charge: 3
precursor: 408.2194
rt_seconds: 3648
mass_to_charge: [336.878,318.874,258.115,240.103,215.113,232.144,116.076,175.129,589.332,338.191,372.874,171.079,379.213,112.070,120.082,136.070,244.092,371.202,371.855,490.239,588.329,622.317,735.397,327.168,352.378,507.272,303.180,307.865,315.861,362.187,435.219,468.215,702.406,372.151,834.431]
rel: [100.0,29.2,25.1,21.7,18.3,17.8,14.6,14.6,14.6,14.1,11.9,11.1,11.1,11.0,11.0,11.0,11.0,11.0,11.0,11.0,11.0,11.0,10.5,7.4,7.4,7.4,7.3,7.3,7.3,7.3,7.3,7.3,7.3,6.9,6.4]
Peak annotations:
120.082  immonium F
171.079  b2-H2O
215.113  y2-NH3
232.144  y2
362.187  y3-NH3
379.213  y3
490.239  y4-NH3
507.272  y4
834.431  y7
Top hit: STSLVLDQFGR
Estimated probability: 0.90
Modifications: none | Error: +0.8 ppm | Bond coverage: 4 of 10 | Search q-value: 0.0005 | Protein: ATPases with chaperone activity, ATP-binding subunit (Cgl2678, Q8NMA0) | Organism: Corynebacterium glutamicum | Residues whose order the peaks leave open: S1-L4, V5-D7, G10-R11

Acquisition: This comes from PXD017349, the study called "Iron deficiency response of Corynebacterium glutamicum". Sample source (organism): Corynebacterium glutamicum ATCC 13032. Conditions of this sample: strain: ATCC 13032; genotype: wild type; material: cells; medium: glucose minimal medium; time: late exponential phase; treatment: regular iron; dose: 36 µM iron. The protease here was trypsin. The mass spectrometer used for acquisition was TripleTOF 6600.